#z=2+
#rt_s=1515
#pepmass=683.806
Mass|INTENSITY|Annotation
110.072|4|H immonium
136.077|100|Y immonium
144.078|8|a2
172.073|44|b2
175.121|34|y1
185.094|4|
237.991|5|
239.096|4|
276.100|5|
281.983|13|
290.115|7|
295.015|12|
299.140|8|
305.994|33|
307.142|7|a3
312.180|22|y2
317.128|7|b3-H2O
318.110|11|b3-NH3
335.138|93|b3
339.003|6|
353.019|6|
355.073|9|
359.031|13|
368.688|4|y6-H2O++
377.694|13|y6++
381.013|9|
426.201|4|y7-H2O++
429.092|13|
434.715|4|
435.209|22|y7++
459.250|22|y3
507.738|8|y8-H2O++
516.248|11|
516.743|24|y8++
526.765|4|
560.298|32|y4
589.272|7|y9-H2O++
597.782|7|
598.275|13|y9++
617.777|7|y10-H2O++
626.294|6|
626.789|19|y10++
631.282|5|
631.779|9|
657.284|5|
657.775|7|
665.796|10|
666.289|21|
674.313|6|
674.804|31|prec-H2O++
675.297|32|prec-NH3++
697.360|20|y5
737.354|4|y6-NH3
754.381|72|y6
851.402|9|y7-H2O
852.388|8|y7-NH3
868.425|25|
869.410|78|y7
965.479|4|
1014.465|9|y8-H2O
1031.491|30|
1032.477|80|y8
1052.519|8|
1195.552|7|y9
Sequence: NGYYN[+0.9840]GHTFHR (99%)
Mods: deamidation on N5
Chemical formula: C61H79N19O18
Theoretical neutral mass: 1365.5850 Da

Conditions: This one is from Homo sapiens. The sample was digested using trypsin. The experiment used HCD for fragmentation.